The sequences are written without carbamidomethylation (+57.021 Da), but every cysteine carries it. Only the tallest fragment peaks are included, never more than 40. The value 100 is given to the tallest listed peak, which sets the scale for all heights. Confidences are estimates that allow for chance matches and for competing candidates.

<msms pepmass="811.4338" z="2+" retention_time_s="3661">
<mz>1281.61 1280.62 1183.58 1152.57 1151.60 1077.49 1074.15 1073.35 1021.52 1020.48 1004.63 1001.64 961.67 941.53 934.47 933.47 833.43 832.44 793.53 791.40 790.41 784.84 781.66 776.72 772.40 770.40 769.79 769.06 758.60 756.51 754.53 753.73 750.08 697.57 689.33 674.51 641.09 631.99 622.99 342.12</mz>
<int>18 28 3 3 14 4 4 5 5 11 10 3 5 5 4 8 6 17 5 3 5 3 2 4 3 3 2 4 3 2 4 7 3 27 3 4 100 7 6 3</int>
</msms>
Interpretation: VEIPYSTPNSFVLR 99%
Mods: none
Formula: C75H116N18O22
Precursor error: +1.2 ppm
Cleavages seen: 6 of 13
Protein: Oncostatin-M-specific receptor subunit beta (Osmr, O70458)
Location: 628-641
Precursor neutral mass: 1620.853 Da
What each peak is: [(342.12, "b3"), (641.09, "y11^2+"), (689.33, "b6"), (697.57, "y12^2+"), (772.40, "b7-H2O"), (790.41, "b7"), (791.40, "b7 M+1"), (832.44, "y7"), (833.43, "y7 M+1"), (933.47, "y8"), (934.47, "y8 M+1"), (1020.48, "y9"), (1021.52, "y9 M+1"), (1183.58, "y10"), (1280.62, "y11"), (1281.61, "y11 M+1")]

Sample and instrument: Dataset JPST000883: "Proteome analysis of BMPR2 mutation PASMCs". organism=Mus musculus. Sample details: material: pulmonary artery smooth muscle cells; genotype: BMPR2 mutant, PERK conditional knockout; treatment: hypoxia. Protease used: trypsin. Data acquired on Orbitrap Fusion ETD. Low-resolution MS/MS; allow 0.5 m/z on fragment masses.